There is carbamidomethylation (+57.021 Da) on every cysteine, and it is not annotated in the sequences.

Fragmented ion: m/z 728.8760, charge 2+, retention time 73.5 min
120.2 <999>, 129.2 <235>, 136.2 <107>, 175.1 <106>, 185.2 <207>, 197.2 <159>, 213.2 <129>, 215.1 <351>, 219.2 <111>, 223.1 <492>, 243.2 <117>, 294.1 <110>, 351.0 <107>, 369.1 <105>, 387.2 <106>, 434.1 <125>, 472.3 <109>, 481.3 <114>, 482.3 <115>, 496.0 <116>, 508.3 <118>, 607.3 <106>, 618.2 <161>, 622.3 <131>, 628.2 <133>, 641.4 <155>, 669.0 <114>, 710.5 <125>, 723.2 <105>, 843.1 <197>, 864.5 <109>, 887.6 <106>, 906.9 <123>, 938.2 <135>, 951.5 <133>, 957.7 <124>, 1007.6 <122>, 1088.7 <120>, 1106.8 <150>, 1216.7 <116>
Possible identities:
- EISGIIQHEVGAFG - 99%
Mods: none | Formula: C65H101N17O21 | Bond coverage: 7 of 13 | Observed mass: 1455.737 Da | Order not fixed by the main ion series: E1-I2, S3-G4, I6-E9, F13-G14
Ion assignments: y2 = 223.1, y3 = 294.1, y4 = 351.0, y9 = 957.7, b2 = 243.2, b4 = 387.2, b9 = 1007.6, b10 = 1106.8, b4-18 = 369.1, b5-18 = 482.3, b10-18 = 1088.7, b12-18 = 1216.7, a2 = 215.1, a5 = 472.3, F immonium = 120.2

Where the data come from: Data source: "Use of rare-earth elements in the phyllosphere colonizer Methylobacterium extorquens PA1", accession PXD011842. Organism(s): Methylorubrum extorquens PA1. Recorded for this sample: strain: PA1; material: bacterial cells. Protease: trypsin. Fragmentation by HCD; spectra measured on Orbitrap Fusion. MS2 resolution: low (0.5 m/z tolerance).